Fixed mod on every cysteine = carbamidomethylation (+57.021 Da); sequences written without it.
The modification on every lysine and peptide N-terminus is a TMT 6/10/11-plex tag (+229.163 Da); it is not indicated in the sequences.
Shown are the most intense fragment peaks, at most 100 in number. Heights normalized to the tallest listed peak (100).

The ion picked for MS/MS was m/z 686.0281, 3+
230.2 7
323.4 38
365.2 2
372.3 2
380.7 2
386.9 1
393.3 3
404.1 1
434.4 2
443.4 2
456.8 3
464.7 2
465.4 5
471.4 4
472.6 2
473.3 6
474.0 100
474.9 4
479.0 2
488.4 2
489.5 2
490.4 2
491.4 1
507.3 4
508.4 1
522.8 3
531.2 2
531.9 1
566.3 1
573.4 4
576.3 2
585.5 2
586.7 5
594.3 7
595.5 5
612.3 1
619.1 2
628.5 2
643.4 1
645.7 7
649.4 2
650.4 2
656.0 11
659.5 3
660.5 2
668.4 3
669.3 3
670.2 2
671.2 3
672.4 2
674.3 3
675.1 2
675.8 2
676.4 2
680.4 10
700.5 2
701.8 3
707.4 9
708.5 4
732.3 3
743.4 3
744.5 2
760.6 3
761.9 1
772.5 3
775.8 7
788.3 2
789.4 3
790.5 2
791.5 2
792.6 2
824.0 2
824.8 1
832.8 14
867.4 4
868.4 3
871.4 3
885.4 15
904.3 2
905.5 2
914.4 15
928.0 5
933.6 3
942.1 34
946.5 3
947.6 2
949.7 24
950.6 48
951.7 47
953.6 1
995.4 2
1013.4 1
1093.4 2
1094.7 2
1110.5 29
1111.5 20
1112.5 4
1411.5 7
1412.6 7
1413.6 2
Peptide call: YNSLCQDWDKLR
Chance of being right: 99%
Runners-up: n/a
Monoisotopic mass: 2055.0613 Da
Intensity explained: 45%
Organism: Saccharomyces cerevisiae
Precursor neutral mass: 2055.062 Da
Residues whose order the peaks leave open: L11-R12
Fragment matches: y3^2 at 323.4, y4^2 at 380.7, b1 at 393.3, y5^2 at 474.0, b2 at 507.3, b2 13C at 508.4, b3 at 594.3, y3-NH3 at 628.5, prec-H2O^3 at 680.4, b4 at 707.4, b4 13C at 708.5, y4-NH3 at 743.4, y4-NH3 13C at 744.5, y11^2 at 832.8, b5 at 867.4, b5 13C at 868.4, b10^2 at 885.4, y5 at 946.5, y5 13C at 947.6, b6 at 995.4, b7 at 1110.5, b7 13C at 1111.5, b9 at 1411.5, b9 13C at 1412.6

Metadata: Organism: Saccharomyces cerevisiae. The sample: run type: fraction series; method: TMT 2-plex, multinotch SPS-MS3, Orbitrap Fusion; fraction: super-fraction 7. Fragment masses are of low resolution, good to about 0.5 m/z.